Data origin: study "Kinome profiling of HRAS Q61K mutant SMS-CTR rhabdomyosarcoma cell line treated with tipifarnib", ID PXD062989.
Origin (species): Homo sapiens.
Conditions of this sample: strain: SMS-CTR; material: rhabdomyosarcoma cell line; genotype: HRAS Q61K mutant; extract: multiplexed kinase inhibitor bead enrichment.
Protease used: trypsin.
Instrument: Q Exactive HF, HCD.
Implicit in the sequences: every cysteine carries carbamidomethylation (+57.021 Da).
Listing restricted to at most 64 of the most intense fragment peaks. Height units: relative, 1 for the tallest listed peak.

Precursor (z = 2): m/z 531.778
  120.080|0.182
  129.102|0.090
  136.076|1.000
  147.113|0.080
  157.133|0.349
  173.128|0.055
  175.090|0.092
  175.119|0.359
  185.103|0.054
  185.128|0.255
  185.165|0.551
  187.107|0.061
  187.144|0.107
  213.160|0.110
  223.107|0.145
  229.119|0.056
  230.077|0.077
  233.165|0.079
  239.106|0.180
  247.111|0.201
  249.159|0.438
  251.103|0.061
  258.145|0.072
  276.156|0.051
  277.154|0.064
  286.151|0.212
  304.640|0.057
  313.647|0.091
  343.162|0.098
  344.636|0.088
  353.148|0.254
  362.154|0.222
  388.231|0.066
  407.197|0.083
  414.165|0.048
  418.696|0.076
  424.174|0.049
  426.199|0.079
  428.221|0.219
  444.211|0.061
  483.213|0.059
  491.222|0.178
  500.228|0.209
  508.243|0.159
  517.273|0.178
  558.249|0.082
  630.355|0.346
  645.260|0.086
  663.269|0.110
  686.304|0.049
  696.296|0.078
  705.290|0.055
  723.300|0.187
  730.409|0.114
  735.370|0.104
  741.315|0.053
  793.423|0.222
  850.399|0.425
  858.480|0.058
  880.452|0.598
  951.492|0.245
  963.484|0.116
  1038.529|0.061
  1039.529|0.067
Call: VLDNLTMEK 0.99
PTMs: none; Chemical formula: C45H79N11O16S; Calculated mass: 1061.5427 Da; Explained intensity: 20%; Backbone bonds with an ion: 7 of 8; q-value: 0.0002; Protein: Keratin, type I cytoskeletal 9 (KRT9, P35527); Position in protein: 263-271; Observed mass: 1061.541 Da
Annotation: {"185.165": "a2", "850.399": "y7", "491.222": "y4-NH3", "508.243": "y4", "963.484": "y8", "213.160": "b2", "735.370": "y6", "129.102": "y1-H2O", "407.197": "y3", "147.113": "y1", "258.145": "y2-H2O", "276.156": "y2"}